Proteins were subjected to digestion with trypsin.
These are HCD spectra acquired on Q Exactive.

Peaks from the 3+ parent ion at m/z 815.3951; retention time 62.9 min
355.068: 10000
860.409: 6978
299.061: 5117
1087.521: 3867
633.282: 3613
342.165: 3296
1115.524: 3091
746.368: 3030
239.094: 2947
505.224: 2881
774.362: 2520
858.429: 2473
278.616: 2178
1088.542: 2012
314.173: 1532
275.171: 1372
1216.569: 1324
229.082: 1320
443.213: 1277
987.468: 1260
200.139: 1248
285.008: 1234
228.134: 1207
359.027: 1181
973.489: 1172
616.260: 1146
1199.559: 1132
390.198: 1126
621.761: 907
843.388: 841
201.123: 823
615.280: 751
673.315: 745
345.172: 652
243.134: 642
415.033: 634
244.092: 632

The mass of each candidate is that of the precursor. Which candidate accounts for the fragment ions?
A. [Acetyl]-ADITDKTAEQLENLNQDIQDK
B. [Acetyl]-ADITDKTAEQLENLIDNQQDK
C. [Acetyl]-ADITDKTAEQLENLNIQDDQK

Final answer: C, [Acetyl]-ADITDKTAEQLENLNIQDDQK.

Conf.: 99%
What each peak is:
int(NL-CO)	200.14
int(NL)	228.13
b2	229.08
int(LE)	243.13
int(EN)	244.09
y2	275.17
a3	314.17
b3	342.17
y3	390.20
b4	443.21
y4	505.22
y5-H2O	615.28
y5-NH3	616.26
y5	633.28
y6	746.37
y7-NH3	843.39
b8	858.43
y7	860.41
y8	973.49
b9	987.47
y9	1087.52
b10	1115.52
y10-NH3	1199.56
y10	1216.57